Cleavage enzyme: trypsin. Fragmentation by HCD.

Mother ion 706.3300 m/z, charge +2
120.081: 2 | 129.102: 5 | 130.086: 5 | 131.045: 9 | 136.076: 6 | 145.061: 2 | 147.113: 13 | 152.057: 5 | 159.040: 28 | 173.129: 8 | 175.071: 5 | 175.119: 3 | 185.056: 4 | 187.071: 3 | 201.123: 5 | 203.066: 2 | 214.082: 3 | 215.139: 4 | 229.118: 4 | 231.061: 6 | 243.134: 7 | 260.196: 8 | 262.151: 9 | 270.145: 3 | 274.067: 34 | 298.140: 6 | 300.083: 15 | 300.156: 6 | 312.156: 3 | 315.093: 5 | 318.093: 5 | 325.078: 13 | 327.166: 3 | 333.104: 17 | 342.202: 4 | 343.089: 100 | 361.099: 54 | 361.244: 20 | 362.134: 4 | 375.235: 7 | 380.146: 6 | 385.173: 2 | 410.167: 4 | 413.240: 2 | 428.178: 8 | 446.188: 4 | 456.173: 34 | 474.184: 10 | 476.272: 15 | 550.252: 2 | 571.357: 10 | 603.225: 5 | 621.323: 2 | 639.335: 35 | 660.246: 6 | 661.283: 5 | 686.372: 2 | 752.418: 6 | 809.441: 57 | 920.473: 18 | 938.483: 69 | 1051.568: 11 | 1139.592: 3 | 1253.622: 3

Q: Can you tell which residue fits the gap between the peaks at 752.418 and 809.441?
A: The two peaks differ by 57.023; this matches glycine (G), residue mass 57.021.

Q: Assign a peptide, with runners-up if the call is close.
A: (carb)-DDSIEGIYDTLK
Match confidence: 0.99

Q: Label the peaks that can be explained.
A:
y_1: 147.113
y_2: 260.196
y_3: 361.244
y_4: 476.272
y_5: 639.335
y_6: 752.418
y_7: 809.441
y_8: 938.483
y_9: 1051.568
y_11: 1253.622
b_1: 159.040
b_2: 274.067
b_3: 361.099
b_4: 474.184
b_5: 603.225
b_6: 660.246
y_1-H2O: 129.102
y_1-NH3: 130.086
y_5-H2O: 621.323
y_8-H2O: 920.473
b_3-H2O: 343.089
b_4-H2O: 456.173
a_1: 131.045
a_3: 333.104
a_4: 446.188
int(SI-CO): 173.129
int(DS-CO): 175.071
int(DS-H2O): 185.056
int(EG): 187.071
int(SI): 201.123
int(DS): 203.066
int(TL): 215.139
int(IE): 243.134
int(IEG): 300.156
int(YDT-H2O): 362.134
int(YDT): 380.146
int(IEGI): 413.240
imm Y: 136.076

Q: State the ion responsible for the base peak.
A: The annotation at m/z 343.089 is b_3-H2O, which stands for the first 3 residues (DDS), charge 1+ after loss of water.

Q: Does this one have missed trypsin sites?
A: None present.